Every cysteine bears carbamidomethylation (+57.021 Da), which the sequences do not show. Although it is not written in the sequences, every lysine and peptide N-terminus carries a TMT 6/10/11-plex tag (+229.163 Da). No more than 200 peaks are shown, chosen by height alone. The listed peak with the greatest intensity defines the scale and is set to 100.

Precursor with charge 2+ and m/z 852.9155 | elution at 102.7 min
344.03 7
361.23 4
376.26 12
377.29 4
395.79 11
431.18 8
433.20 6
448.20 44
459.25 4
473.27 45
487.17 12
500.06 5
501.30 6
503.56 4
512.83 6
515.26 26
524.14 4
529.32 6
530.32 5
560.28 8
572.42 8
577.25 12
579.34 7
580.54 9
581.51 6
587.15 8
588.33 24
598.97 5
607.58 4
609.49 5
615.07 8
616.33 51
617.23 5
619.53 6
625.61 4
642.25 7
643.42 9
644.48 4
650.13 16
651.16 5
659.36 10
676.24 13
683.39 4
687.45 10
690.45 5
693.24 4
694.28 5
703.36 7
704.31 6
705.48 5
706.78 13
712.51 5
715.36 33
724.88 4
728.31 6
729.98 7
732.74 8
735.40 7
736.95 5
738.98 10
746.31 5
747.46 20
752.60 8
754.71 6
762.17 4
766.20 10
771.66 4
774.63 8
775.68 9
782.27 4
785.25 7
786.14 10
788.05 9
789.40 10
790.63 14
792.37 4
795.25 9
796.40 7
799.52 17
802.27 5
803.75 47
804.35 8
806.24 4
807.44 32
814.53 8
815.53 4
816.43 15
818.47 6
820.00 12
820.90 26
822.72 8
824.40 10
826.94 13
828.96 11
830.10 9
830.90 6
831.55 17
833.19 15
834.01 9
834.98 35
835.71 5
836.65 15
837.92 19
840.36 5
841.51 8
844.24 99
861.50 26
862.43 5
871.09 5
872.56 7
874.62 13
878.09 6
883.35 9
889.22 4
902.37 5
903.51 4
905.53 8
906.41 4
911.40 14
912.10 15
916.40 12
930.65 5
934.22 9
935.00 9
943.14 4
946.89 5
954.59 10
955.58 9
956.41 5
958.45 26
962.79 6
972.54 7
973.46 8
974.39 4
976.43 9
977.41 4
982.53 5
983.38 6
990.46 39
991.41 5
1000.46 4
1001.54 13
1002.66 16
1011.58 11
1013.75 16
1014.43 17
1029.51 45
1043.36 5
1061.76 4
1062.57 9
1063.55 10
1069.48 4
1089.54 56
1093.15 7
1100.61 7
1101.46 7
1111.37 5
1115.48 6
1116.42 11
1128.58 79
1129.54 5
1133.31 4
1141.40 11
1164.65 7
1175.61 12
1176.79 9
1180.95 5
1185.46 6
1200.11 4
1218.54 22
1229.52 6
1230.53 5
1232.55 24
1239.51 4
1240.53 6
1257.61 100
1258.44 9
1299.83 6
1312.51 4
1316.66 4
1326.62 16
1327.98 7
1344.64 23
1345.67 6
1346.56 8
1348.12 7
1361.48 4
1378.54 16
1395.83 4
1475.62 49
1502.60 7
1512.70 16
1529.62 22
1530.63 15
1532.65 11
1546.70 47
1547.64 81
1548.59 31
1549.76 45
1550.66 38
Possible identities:
* PCEVENAVESWR [99%]
Modified residues: only the fixed ones
Chemical formula: C70[13C]4H114N19[15N]O24S
Calculated mass: 1703.8140 Da
Intensity explained: 35%
Cleavages seen: 10 of 11
Protein match: F-actin-capping protein subunit alpha-2 (CAPZA2, P47755)
Residues: 110-121
Species: Homo sapiens
Neutral mass: 1703.816 Da
Labelled peaks: y2 = 361.23, y3 = 448.20, a2 = 459.25, b2 = 487.17, y4-NH3 = 560.28, y4 = 577.25, a3 = 588.33, b3 = 616.33, b3 iso1 = 617.23, y5-NH3 = 659.36, y5 = 676.24, a4 = 687.45, b4 = 715.36, y6 = 747.46, a5 = 816.43, parent-H2O^2+ = 844.24, y7 = 861.50, y7 iso1 = 862.43, b6 = 958.45, y8-H2O = 972.54, y8-NH3 = 973.46, y8-NH3 iso1 = 974.39, y8 = 990.46, y8 iso1 = 991.41, a7 = 1001.54, b7-H2O = 1011.58, b7 = 1029.51, y9 = 1089.54, b8 = 1128.58, b8 iso1 = 1129.54, y10 = 1218.54, b9-NH3 = 1240.53, b9 = 1257.61, b9 iso1 = 1258.44, b10-H2O = 1326.62, b10 = 1344.64, b10 iso1 = 1345.67, y11 = 1378.54, b11-H2O = 1512.70

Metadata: Sample: Homo sapiens. Sample details: run type: fraction series; strain: Jurkat; material: cells; health: T-cell acute lymphoblastic leukemia cell line; time: 4 hours; tmt channels: vehicle (DMSO) x3, ALV1 1 µM, ALV2 1 µM; fraction: 3. Proteolysis: trypsin. Setup: Orbitrap Fusion Lumos, CID. Fragment tolerance: 0.5 m/z.